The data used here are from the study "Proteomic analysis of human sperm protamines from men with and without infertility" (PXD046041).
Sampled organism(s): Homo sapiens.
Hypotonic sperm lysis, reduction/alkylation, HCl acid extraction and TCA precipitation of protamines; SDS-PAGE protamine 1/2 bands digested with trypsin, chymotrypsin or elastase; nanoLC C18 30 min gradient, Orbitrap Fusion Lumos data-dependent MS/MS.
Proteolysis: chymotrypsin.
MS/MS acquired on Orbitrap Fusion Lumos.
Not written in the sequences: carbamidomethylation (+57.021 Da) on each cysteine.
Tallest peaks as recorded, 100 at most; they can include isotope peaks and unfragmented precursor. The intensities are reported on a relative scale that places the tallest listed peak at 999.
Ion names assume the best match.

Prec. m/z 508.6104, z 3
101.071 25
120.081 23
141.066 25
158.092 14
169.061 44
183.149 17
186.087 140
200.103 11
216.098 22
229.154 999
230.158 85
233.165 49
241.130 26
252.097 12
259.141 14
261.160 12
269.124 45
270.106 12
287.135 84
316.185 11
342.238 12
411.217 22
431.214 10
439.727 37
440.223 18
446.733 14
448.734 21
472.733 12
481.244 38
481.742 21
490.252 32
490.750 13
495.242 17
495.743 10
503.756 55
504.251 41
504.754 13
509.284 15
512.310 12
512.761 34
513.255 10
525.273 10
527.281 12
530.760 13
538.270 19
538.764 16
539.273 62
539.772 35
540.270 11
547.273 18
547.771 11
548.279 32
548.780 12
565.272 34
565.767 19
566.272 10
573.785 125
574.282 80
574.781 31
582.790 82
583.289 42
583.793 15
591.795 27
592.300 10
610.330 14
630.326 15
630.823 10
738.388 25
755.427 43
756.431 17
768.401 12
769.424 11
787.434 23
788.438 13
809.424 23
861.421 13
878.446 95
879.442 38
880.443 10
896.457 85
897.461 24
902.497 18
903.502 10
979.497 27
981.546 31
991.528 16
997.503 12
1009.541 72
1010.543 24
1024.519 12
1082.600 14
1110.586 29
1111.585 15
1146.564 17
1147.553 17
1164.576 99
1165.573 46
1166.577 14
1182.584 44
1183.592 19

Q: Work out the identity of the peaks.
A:
229.154  y2
342.238  y3
186.087  b2
287.135  b3
768.401  b7
896.457  b8
448.734  b8(2+)
1024.519  b9
512.761  b9(2+)
548.279  b10(2+)
1182.584  b11
591.795  b11(2+)
169.061  b2-17
269.124  b3-18
270.106  b3-17
878.446  b8-18
439.727  b8-18(2+)
440.223  b8-17(2+)
503.756  b9-18(2+)
504.251  b9-17(2+)
539.273  b10-18(2+)
1164.576  b11-18
582.790  b11-18(2+)
158.092  a2
259.141  a3
200.103  internal-QA
216.098  internal-NT
610.330  internal-PDRLQ
738.388  internal-PDRLQQ
101.071  imm(Q)
230.158  y2 13C
504.754  b9-17(2+) 13C
539.772  b10-18(2+) 13C
540.270  b10-18(2+) 13C2
548.780  b10(2+) 13C
583.289  b11-18(2+) 13C
583.793  b11-18(2+) 13C2
592.300  b11(2+) 13C
879.442  b8-18 13C
880.443  b8-18 13C2
897.461  b8 13C
1165.573  b11-18 13C
1166.577  b11-18 13C2
1183.592  b11 13C

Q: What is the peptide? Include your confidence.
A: ANTPDRLQQASLPL (99%)

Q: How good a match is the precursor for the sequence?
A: The m/z should be 508.6107 in theory, so the error is -0.6 ppm.

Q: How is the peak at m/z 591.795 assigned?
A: m/z 591.795, ion b11(2+), the first 11 residues (ANTPDRLQQAS), charge 2+.

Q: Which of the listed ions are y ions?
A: y2 and y3.